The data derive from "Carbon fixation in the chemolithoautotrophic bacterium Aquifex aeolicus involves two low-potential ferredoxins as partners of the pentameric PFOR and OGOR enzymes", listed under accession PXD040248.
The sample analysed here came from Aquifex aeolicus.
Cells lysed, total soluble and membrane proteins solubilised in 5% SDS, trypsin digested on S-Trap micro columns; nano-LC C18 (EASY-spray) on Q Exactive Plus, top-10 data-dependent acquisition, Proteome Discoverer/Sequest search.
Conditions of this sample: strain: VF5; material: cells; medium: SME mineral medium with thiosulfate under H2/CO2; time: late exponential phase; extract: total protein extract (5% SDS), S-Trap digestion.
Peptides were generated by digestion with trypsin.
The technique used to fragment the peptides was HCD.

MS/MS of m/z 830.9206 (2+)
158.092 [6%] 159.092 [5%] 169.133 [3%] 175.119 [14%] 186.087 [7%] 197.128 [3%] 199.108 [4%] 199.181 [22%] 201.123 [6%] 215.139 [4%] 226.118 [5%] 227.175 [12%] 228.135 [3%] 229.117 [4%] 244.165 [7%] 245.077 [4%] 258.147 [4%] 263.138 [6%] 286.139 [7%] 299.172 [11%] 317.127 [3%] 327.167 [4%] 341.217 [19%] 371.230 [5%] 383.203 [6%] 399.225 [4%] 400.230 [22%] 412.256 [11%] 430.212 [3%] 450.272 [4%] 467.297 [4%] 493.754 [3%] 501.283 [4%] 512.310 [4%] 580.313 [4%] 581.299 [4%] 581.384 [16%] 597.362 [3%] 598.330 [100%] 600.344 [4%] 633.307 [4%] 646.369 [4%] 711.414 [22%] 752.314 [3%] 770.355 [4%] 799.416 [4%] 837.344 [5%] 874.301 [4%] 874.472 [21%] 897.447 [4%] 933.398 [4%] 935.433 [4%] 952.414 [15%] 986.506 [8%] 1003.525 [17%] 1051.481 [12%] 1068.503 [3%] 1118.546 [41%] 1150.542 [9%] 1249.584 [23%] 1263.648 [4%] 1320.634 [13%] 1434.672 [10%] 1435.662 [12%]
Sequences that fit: {"LLNAMDEYIPTPQR": "99%"}
Molecular formula: C73H117N19O23S; Theoretical neutral mass: 1659.8290 Da; Organism: Aquifex aeolicus; Termini: one end was not made by the enzyme; Order not shown by the fragments: P12-Q13
Annotated peaks:
158.092 [6%][y1-NH3] 159.092 [5%][unassigned] 169.133 [3%][unassigned] 175.119 [14%][y1] 186.087 [7%][int(NA)] 197.128 [3%][unassigned] 199.108 [4%][int(PT)] 199.181 [22%][a2] 201.123 [6%][unassigned] 215.139 [4%][unassigned] 226.118 [5%][int(PQ)] 227.175 [12%][b2] 228.135 [3%][int(LN)] 229.117 [4%][unassigned] 244.165 [7%][unassigned] 245.077 [4%][int(DE)] 258.147 [4%][unassigned] 263.138 [6%][unassigned] 286.139 [7%][unassigned] 299.172 [11%][int(LNA)] 317.127 [3%][int(NAM)] 327.167 [4%][int(TPQ)] 341.217 [19%][b3] 371.230 [5%][unassigned] 383.203 [6%][y3-NH3] 399.225 [4%][unassigned] 400.230 [22%][y3] 412.256 [11%][b4] 430.212 [3%][int(LNAM)] 450.272 [4%][unassigned] 467.297 [4%][unassigned] 493.754 [3%][y8-NH3++] 501.283 [4%][y4] 512.310 [4%][unassigned] 580.313 [4%][y5-H2O] 581.299 [4%][y5-NH3] 581.384 [16%][unassigned] 597.362 [3%][unassigned] 598.330 [100%][y5] 600.344 [4%][unassigned] 633.307 [4%][unassigned] 646.369 [4%][unassigned] 711.414 [22%][y6] 752.314 [3%][unassigned] 770.355 [4%][unassigned] 799.416 [4%][unassigned] 837.344 [5%][unassigned] 874.301 [4%][unassigned] 874.472 [21%][y7] 897.447 [4%][unassigned] 933.398 [4%][b8-NH3] 935.433 [4%][unassigned] 952.414 [15%][unassigned] 986.506 [8%][y8-NH3] 1003.525 [17%][y8] 1051.481 [12%][unassigned] 1068.503 [3%][unassigned] 1118.546 [41%][y9] 1150.542 [9%][unassigned] 1249.584 [23%][y10] 1263.648 [4%][unassigned] 1320.634 [13%][y11] 1434.672 [10%][y12] 1435.662 [12%][unassigned]